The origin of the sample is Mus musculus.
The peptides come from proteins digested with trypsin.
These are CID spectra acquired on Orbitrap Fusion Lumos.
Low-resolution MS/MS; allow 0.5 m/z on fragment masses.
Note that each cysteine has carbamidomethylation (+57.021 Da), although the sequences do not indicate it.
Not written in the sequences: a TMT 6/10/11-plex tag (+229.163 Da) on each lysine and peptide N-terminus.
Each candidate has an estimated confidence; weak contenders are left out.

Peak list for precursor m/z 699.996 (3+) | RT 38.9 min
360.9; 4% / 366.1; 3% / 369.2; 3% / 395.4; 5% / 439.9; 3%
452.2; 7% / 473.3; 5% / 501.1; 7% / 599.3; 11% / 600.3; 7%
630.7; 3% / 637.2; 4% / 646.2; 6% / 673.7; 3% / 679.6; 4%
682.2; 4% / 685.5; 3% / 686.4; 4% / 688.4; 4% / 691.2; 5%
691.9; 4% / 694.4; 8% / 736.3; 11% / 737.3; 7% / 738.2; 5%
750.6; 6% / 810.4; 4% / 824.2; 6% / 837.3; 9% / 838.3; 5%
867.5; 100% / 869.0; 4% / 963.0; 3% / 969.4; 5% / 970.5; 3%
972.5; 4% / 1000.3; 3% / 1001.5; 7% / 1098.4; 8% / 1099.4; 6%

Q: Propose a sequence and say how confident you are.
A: MYITCAEYTHFYGGR (confidence 0.99)

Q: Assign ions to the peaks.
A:
y_5: 599.3
y_6: 736.3
y_7: 837.3
b_7: 1098.4
precursor-H2O 3+: 694.4
y_4: 452.2
b_7 isotope: 1099.4
b_6: 969.4
y_7 isotope: 838.3
y_8: 1000.3
b_6 isotope: 970.5